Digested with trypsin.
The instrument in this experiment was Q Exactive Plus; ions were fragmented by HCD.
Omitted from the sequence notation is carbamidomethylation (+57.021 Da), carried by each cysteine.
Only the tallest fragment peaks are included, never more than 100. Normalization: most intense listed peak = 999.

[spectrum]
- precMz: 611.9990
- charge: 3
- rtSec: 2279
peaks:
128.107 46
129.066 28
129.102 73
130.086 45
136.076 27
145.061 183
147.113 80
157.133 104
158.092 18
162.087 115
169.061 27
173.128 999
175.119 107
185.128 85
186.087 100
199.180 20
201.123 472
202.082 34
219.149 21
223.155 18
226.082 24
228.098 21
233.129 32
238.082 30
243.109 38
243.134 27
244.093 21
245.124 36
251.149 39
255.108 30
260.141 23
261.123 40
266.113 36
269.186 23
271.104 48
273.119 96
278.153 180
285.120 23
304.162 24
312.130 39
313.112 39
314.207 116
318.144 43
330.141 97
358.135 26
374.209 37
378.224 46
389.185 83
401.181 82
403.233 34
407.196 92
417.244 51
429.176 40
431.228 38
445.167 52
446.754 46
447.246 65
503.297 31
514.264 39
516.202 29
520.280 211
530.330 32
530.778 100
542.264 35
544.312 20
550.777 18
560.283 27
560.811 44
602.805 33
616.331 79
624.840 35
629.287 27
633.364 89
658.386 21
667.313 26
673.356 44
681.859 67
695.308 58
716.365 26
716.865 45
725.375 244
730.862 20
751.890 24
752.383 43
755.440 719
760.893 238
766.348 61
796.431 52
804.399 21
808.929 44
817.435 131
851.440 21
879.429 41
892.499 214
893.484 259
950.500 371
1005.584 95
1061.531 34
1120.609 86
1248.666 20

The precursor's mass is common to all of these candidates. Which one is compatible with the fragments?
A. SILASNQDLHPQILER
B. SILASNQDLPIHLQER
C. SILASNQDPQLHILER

A
Ion types: b and y; matched: 21 for A, 16 for B and 16 for C.

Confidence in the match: very high
Fragment annotation: 157.133 is int(LA-CO); 158.092 is y1-NH3; 173.128 is a2; 175.119 is y1; 185.128 is int(LA); 201.123 is b2; 202.082 is int(SN); 223.155 is int(LH-CO); 243.109 is int(NQ); 243.134 is int(LE); 244.093 is int(QD); 251.149 is int(LH); 304.162 is y2; 314.207 is b3; 358.135 is int(NQD); 378.224 is y6 2+; 417.244 is y3; 445.167 is int(SNQD); 446.754 is y7 2+; 503.297 is y8 2+; 530.330 is y4; 560.811 is y9 2+; 616.331 is y10-NH3 2+; 624.840 is y10 2+; 658.386 is y5; 681.859 is y11 2+; 716.365 is y12-H2O 2+; 716.865 is y12-NH3 2+; 725.375 is y12 2+; 751.890 is y13-H2O 2+; 752.383 is y13-NH3 2+; 755.440 is y6; 760.893 is y13 2+; 808.929 is y14-NH3 2+; 817.435 is y14 2+; 892.499 is y7; 1005.584 is y8; 1061.531 is b10-H2O; 1120.609 is y9; 1248.666 is y10
Further peaks fit a co-eluting peptide: SGQGPYILEMK (2+, m/z 611.81): 145.061 is b2; 147.113 is y1; 273.119 is b3; 278.153 is y2; 330.141 is b4; 407.196 is y3; 520.280 is y4; 633.364 is y5; 796.431 is y6; 893.484 is y7; 950.500 is y8